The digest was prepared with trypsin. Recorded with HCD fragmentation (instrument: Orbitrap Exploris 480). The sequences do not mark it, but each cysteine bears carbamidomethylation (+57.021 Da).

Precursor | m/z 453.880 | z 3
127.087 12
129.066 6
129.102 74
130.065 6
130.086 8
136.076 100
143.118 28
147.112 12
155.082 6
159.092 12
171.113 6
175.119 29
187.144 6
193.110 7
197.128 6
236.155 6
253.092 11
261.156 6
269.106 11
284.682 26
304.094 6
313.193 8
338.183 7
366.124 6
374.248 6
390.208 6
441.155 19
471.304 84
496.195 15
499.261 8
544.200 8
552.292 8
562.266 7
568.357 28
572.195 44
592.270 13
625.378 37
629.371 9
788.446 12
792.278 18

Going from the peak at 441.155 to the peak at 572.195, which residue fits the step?
The match is methionine (M): gap 131.040, residue mass 131.040.

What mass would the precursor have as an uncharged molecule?
1358.618 Da; that is (m/z − 1.00728) times 3.

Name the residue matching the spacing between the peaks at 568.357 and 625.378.
Peak-to-peak difference 57.021; matches glycine (G), residue mass 57.021.

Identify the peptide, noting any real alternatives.
HMDGMYGPPAKR
Chance of being right: 0.99

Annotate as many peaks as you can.
175.119 is y1 | 374.248 is y3 | 471.304 is y4 | 236.155 is y4^2+ | 568.357 is y5 | 284.682 is y5^2+ | 625.378 is y6 | 313.193 is y6^2+ | 788.446 is y7 | 269.106 is b2 | 441.155 is b4 | 572.195 is b5 | 792.278 is b7 | 366.124 is b3-H2O | 544.200 is a5 | 127.087 is internal GP-CO | 155.082 is internal GP | 304.094 is internal MDG | 136.076 is imm Y

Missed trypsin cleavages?
Missed cleavages: 1; C-terminal to K11.